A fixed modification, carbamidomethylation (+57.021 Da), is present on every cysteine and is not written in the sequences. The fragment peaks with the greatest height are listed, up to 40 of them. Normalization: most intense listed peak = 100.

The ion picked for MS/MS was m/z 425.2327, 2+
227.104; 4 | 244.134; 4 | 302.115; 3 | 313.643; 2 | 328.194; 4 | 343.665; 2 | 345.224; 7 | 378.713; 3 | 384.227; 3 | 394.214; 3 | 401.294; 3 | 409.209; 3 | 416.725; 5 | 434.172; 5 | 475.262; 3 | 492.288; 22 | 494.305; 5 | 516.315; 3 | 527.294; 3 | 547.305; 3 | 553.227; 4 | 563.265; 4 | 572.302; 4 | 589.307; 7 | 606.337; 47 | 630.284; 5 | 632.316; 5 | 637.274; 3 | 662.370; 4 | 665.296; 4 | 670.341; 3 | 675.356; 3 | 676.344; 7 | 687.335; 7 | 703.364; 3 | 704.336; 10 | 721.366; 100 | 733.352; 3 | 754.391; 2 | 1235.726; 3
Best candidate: KN[+0.9840]NFGIR (confidence 0.99)
Elemental formula: C37H60N12O11
Explained intensity: 69%
Measured neutral mass: 848.451 Da
Order not fixed by the main ion series: G5-I6
Fragment ions: 721.366 = y6, 606.337 = y5, 492.288 = y4, 704.336 = y6-NH3, 345.224 = y3, 589.307 = y5-NH3, 416.725 = precursor-NH3 2+, 434.172 = int(N[+0.9840]NFG), 227.104 = b2-NH3, 244.134 = b2, 328.194 = y3-NH3, 475.262 = y4-NH3, 675.356 = b6

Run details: Sample source (organism): Flavobacterium johnsoniae. enzyme=trypsin. The measurements were made on timsTOF Pro.